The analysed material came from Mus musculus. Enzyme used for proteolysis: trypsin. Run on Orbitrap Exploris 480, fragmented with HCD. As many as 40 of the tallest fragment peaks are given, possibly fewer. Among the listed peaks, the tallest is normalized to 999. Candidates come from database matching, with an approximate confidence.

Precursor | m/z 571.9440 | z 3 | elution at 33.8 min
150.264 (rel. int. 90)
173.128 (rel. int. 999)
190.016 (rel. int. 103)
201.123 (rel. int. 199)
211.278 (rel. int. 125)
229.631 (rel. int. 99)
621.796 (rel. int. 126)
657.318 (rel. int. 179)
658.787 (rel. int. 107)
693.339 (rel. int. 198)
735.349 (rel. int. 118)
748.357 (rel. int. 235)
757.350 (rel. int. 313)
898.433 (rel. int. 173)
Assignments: 735.349 -> y6 | 898.433 -> y7 +Y | 621.796 -> y10++ +SEK | 657.318 -> y11++ +A | 757.350 -> y13++ +EA | 201.123 -> b2 +SL | 748.357 -> y13-H2O++ | 173.128 -> a2
Ranked matches:
  SLEAASEKYSEKEDK, 90%
Modifications: none; Chemical formula: C72H116N18O30; Theoretical neutral mass: 1712.8105 Da; Share of listed intensity explained: 76%; Protein: Tropomyosin alpha-4 chain (Tpm4, Q6IRU2); Position in protein: 170-184; Organism: Mus musculus; Measured neutral mass: 1712.810 Da